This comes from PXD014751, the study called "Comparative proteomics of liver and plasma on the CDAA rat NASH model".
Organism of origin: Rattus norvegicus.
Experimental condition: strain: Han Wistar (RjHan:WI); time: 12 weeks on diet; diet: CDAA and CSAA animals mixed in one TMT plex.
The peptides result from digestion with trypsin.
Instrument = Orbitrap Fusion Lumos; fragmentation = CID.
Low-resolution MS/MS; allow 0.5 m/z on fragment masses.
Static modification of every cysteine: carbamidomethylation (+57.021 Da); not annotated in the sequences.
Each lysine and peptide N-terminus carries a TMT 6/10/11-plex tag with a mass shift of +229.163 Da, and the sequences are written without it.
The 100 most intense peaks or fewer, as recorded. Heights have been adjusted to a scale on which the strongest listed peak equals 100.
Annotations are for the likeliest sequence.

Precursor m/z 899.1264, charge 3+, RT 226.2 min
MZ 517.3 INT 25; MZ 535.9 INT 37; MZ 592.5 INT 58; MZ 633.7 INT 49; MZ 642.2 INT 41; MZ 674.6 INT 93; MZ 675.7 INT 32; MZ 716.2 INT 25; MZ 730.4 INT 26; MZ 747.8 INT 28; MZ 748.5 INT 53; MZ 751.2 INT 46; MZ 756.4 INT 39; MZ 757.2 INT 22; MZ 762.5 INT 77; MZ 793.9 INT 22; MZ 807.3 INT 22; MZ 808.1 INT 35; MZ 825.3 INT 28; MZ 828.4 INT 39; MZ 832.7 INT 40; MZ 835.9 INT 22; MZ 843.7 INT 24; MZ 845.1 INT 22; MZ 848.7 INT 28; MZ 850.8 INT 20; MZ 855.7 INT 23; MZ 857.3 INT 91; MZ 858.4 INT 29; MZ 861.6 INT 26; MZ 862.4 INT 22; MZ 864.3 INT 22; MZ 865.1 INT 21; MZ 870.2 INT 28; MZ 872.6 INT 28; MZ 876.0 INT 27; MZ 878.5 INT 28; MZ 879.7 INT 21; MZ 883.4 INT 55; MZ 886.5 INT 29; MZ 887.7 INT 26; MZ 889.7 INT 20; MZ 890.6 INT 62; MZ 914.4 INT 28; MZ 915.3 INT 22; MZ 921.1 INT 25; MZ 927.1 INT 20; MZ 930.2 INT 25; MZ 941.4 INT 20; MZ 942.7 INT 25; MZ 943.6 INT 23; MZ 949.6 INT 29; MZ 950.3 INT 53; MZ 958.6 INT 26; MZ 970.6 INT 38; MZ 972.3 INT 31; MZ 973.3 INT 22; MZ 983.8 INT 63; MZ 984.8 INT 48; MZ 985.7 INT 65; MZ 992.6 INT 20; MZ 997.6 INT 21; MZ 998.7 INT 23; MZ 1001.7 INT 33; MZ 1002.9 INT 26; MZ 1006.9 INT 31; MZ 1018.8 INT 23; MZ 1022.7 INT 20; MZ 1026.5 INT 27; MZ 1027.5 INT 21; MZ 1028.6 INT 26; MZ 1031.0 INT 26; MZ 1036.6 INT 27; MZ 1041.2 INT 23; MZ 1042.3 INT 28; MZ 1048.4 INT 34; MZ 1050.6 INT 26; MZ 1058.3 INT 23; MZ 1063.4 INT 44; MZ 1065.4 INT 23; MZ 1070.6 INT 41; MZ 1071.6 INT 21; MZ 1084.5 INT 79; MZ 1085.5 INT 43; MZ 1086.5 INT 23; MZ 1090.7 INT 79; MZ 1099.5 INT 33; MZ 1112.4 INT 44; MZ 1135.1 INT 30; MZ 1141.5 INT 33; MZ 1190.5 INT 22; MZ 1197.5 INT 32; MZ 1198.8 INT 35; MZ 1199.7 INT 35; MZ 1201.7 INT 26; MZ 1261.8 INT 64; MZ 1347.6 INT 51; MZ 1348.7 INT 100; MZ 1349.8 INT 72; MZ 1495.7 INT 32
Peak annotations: 517.3 (y4) | 730.4 (y6) | 1048.4 (y9) | 1347.6 (y12) | 674.6 (y12++) | 747.8 (y13++) | 1001.7 (b7) | 1201.7 (b9) | 1348.7 (b10) | 983.8 (b16++) | 1349.8 (b10 iso1)
First choice: LISQACVSIFPDSGNFNVDNIR
Certainty: 0.90
Mods: only the fixed ones; Molecular formula: C115[13C]4H188N31[15N]O37S; Share of listed intensity explained: 16%; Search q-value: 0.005